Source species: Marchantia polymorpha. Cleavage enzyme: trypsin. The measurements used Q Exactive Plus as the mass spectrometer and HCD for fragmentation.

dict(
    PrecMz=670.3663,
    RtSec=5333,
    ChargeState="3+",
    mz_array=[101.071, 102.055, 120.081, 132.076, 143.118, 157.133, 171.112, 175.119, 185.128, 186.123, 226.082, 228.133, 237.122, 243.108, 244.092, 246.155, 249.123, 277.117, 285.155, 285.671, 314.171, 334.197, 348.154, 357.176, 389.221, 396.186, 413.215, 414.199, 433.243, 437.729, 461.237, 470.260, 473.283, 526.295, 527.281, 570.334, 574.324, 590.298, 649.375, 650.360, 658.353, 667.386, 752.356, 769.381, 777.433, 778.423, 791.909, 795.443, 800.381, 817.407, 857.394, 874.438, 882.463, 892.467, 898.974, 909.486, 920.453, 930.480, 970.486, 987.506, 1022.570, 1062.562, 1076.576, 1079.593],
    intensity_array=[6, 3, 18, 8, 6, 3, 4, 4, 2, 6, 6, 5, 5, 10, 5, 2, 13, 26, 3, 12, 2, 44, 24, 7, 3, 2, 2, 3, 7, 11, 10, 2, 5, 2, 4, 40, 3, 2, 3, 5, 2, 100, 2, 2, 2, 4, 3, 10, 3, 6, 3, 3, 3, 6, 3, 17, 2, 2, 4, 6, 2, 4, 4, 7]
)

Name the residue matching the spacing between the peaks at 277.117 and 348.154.
The gap is 71.037, which matches alanine (A), residue mass 71.037.

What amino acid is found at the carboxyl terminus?
Arginine (R).

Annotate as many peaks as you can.
immonium Q: 101.071
immonium E: 102.055
immonium F: 120.081
internal LG-CO: 143.118
internal AI-CO: 157.133
internal LG: 171.112
y1: 175.119
internal AI: 185.128
internal NE-H2O: 226.082
internal LN: 228.133
internal NQ: 243.108
internal NE: 244.092
y2: 246.155
a2: 249.123
b2: 277.117
internal GIN: 285.155
y6²⁺: 285.671
internal EAI: 314.171
y7²⁺: 334.197
b3: 348.154
internal LNE: 357.176
internal GINQ: 413.215
internal NELG: 414.199
a4: 433.243
b4: 461.237
internal ILNE: 470.260
y5: 473.283
y6: 570.334
b5: 574.324
y7-NH3: 650.360
y7: 667.386
y8-NH3: 778.423
y8: 795.443
b7-NH3: 800.381
b7: 817.407
y9-NH3: 892.467
y9: 909.486
b9-NH3: 970.486
b9: 987.506
y10: 1022.570
y11-NH3: 1062.562
y11: 1079.593

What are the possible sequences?
1. FEAILNELGINQPPGGIAR (0.99)

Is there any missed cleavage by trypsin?
No, none.

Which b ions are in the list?
b2, b3, b4, b5, b7 and b9.

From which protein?
Carbamoyl phosphate synthase arginine-specific large chain, chloroplastic (AXG93_1587s1090, A0A176WNZ6), residues 805 to 823; the same sequence is also encoded elsewhere (other genes: 1).

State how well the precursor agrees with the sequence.
m/z (calc) = 670.3653; error = +1.4 ppm.